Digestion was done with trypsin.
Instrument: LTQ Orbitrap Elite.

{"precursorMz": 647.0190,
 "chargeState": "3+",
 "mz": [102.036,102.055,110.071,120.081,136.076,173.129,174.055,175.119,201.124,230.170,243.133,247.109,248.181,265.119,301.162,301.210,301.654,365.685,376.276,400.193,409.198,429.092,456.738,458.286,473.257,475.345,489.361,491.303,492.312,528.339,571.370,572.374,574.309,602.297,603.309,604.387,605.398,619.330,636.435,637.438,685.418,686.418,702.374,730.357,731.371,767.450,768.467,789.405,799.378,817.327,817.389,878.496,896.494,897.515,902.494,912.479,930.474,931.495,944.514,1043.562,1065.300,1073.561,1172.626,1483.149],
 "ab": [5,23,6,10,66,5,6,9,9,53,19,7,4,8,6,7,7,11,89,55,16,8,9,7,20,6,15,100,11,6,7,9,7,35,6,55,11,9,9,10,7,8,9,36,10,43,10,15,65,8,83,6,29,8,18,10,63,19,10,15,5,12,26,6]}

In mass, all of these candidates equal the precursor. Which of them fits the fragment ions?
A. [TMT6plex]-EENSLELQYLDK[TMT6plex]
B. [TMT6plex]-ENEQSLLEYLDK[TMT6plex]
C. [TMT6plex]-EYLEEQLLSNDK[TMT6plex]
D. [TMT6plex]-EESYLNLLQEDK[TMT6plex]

Answer: B
Compare the matched b and y ions: 5 for A, 11 for B, 2 for C and 2 for D.

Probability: 0.99
Matched peaks:
immonium E 102.055
immonium Y 136.076
int(SL-28) 173.129
int(SL) 201.124
cleaved tag 230.170
int(LE) 243.133
y1 376.276
b2 473.257
y2 491.303
a3 574.309
b3 602.297
y3 604.387
b4 730.357
y4 767.450
b5-18 799.378
b5 817.389
y5 896.494
b6 930.474
b7 1043.562